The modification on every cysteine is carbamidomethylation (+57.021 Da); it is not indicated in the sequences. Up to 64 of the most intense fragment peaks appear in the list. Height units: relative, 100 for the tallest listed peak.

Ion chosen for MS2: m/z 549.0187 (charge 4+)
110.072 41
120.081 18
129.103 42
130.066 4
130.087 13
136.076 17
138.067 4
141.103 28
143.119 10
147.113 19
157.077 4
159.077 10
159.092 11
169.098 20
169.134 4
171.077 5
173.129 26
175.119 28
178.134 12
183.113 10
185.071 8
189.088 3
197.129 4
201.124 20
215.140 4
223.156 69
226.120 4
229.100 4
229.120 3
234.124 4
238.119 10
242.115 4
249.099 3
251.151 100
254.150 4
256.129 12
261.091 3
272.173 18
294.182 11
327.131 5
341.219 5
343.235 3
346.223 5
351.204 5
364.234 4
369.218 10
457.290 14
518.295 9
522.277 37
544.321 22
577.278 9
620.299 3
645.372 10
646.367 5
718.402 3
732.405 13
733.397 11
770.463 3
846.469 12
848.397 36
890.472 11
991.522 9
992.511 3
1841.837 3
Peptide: PASIMESDKGWTSASTSGKPR (99%)
Mods: none; Formula: C92H149N27O33S; Explained intensity: 26%; Backbone bonds with an ion: 11 of 20; From protein: Parathyroid hormone/parathyroid hormone-related peptide receptor (PTH1R, Q03431); Measured neutral mass: 2192.046 Da; Stretches of unproven order: P1-A2, M5-W11, S13-A14, G18-K19
Peak identities:
a2 141.10
y1 175.12
y5 544.32
b2 169.10
y2 272.17
y4 457.29
y7 732.41
b3 256.13
y9 890.47
immonium W 159.09
b4 369.22
y6 645.37
b3-H2O 238.12
y10 991.52
b4-H2O 351.20
a4 341.22

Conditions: Biological source: Homo sapiens. Peptides were produced with trypsin as the protease. Fragmented by HCD.